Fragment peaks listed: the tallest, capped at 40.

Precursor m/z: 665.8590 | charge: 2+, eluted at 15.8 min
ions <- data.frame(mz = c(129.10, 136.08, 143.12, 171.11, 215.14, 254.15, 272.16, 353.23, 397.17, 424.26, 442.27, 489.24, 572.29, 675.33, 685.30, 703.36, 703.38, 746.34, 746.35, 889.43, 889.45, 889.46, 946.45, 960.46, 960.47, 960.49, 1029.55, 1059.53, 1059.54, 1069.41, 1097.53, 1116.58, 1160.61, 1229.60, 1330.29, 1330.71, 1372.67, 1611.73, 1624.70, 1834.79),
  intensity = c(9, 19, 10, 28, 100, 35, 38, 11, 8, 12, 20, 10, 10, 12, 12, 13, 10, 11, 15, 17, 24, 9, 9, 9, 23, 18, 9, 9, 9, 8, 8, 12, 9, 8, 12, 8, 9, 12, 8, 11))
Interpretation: AVTVAWKADSSPV
Probability: 99%
PTMs: none
Formula: C60H95N15O19
Calculated monoisotopic mass: 1329.6929 Da
Explained intensity: 59%
Cleavages seen: 7 of 12
Neutral mass: 1329.703 Da
Fragment matches:
a2: 143.12
b2: 171.11
y2: 215.14
b3-18: 254.15
b3: 272.16
b4-18: 353.23
b5-18: 424.26
b5: 442.27
y11-17^2: 572.29
y7: 703.36
y8: 889.45
y9: 960.47
b10: 1029.55
y10: 1059.54
b11: 1116.58
y11: 1160.61
p: 1330.71

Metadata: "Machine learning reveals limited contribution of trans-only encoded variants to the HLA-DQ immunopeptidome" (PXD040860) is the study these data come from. Source organism: Homo sapiens. Conditions of this sample: run type: fraction series; strain: IHW09061; material: HLA-homozygous B lymphoblastoid cells; medium: RPMI with 15% fetal bovine serum and sodium pyruvate; extract: HLA-DQ-bound peptides (SPVL3 antibody affinity eluate); fraction: RP-HPLC fraction 20. The peptides were not produced by a protease digestion step. Instrument | TripleTOF 5600.